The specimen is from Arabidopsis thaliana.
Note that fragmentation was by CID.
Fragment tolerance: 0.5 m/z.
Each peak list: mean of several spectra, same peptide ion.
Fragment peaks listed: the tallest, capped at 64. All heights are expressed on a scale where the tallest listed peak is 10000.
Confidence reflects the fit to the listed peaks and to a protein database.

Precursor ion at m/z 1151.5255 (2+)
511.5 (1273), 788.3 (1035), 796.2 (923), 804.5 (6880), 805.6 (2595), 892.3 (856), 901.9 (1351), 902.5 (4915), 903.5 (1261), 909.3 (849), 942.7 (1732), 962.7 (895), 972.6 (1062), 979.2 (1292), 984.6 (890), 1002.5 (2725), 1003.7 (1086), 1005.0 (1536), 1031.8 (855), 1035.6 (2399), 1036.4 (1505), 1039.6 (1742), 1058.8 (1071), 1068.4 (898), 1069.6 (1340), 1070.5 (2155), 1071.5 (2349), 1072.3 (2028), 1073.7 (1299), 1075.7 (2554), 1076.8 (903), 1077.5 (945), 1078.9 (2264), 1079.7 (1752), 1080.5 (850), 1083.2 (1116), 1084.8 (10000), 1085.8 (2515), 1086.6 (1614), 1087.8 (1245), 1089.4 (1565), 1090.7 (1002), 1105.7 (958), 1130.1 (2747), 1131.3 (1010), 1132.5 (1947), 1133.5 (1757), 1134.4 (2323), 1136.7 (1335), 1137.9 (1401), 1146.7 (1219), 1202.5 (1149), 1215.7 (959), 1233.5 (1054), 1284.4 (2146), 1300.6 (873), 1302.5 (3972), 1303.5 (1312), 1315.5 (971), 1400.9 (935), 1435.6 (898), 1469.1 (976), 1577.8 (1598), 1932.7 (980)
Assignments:
y8 902.5
y9 +S(+79.97) 1069.6
y12 +SGS 1300.6
b7 788.3
b9 +TL 1002.5
b10 +S 1089.4
b11 +G 1146.7
b12 +S 1233.5
y5-H3PO4 511.5
y8-H3PO4 804.5
y12-H3PO4 1202.5
y13-H3PO4 1315.5
b9-H2O 984.6
b10-H2O 1071.5
b13-H3PO4 1302.5
b19-H3PO4 1932.7
y16^2 or y17-H3PO4^2 901.9
y8-H3PO4+i 805.6
y8+i 903.5
b10-H2O+i 1072.3
b13-H3PO4+i 1303.5
Candidate: (+28.03)-LSSSPQC(+57.02)TLSGSS(+79.97)PPVGS(+79.97)LPK(+28.03)
Certainty: probable, 95%
Chemical formula: C92H158N24O38P2S | Calculated monoisotopic mass: 2301.0365 Da | Bonds covered: 6 of 20 | Protein: La-related protein 1A (LARP1A, Q940X9) | Residues: 632-652 | Taxon: Arabidopsis thaliana